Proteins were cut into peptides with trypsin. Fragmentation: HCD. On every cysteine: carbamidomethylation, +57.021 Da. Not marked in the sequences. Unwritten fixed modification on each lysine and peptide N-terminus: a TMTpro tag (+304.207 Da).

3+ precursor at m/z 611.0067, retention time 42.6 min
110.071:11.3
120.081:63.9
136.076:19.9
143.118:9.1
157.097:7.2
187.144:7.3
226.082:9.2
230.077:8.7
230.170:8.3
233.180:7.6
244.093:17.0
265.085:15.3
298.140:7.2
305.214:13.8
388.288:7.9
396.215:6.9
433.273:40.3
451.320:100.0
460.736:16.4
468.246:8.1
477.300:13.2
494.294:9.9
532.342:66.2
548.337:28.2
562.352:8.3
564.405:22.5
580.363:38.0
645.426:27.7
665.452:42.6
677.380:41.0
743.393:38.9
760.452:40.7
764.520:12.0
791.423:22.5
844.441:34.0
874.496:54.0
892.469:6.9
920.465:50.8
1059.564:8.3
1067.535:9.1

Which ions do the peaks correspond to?
  451.320 y(1)
  580.363 y(2)
  743.393 y(3)
  844.441 y(4)
  433.273 b(1)
  532.342 b(2)
  645.426 b(3)
  760.452 b(4)
  874.496 b(5)
  562.352 y(2)-18
  230.077 internal DN
  265.085 internal TM[+31.9898]
  305.214 whole tag

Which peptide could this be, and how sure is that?
1. QVLDNLTM[+31.9898]EK | fairly high